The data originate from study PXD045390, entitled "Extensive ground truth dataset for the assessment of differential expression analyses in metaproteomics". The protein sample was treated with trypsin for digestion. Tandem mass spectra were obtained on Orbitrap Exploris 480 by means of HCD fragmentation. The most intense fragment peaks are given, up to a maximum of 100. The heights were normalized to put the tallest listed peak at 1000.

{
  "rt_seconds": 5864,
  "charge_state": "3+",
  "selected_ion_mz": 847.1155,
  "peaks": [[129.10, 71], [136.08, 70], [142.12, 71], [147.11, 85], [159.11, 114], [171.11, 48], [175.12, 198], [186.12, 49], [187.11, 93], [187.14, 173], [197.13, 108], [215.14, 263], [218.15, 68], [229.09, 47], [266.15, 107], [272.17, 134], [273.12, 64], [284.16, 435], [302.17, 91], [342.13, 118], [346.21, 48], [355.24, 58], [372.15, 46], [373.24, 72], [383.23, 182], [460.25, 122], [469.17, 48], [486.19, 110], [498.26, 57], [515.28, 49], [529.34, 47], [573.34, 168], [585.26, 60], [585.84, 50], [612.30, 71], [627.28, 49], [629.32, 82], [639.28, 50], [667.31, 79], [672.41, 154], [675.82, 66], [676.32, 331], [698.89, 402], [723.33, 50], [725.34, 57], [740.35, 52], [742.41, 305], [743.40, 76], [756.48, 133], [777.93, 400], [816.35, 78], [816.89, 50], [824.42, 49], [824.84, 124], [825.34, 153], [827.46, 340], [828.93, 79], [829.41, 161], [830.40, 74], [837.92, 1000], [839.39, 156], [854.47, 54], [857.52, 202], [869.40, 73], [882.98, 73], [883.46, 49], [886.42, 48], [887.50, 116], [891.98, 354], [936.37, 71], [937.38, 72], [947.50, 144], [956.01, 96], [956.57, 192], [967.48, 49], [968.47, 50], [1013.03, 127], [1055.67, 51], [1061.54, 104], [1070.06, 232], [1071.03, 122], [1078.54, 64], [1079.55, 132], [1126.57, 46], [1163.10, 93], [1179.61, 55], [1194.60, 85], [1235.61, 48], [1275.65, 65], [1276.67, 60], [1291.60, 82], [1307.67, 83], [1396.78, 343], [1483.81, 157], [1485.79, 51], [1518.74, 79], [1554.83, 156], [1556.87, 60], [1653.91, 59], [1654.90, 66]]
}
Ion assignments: y1 +K 147.11; y2 +A 218.15; y3 +Q 346.21; y4 +N 460.25; y5 +L 573.34; y6 +V 672.41; y7 +K[Carbamidomethyl] 857.52; y9 +VV 1055.67; y10(2+) +D 585.84; y12 +PE 1396.78; y12(2+) 698.89; y13 +S 1483.81; y13(2+) 742.41; y14(2+) +A 777.93; y15 +V 1653.91; y15(2+) 827.46; y16(2+) +E 891.98; y17(2+) +Q 956.01; y18(2+) +N 1013.03; y19(2+) +N 1070.06; y21(2+) +SV 1163.10; b2 +IT 215.14; b3 +S 302.17; b5 +VN 515.28; b8 +NQE 886.42; y1-H2O 129.10; y16-H2O(2+) 882.98; y16-NH3(2+) 883.46; y17-NH3(2+) 947.50; y19-NH3(2+) 1061.54; b2-H2O 197.13; b3-H2O 284.16; b4-H2O 383.23; b5-NH3 498.26; b6-NH3 612.30; b7-NH3 740.35; b8-NH3 869.40; b9-H2O 967.48; b9-NH3 968.47; a2 187.14; int SV-CO 159.11; int VA 171.11; int SV 187.11; int NN 229.09; int PED 342.13; int NQE 372.15; int NNQE 486.19; y15 13C 1654.90
Candidate sequences:
1. ITSVNNQEVASPEDVVK[Carbamidomethyl]VLNQAK | 90%
PTMs: carbamidomethylation on K17
Elemental formula: C108H183N31O39
Error: -1.7 ppm
Share of listed intensity explained: 54%
Cleavages seen: 19 of 22
Source protein: Probable periplasmic serine endoprotease DegP-like (degP1, Q1MJC5)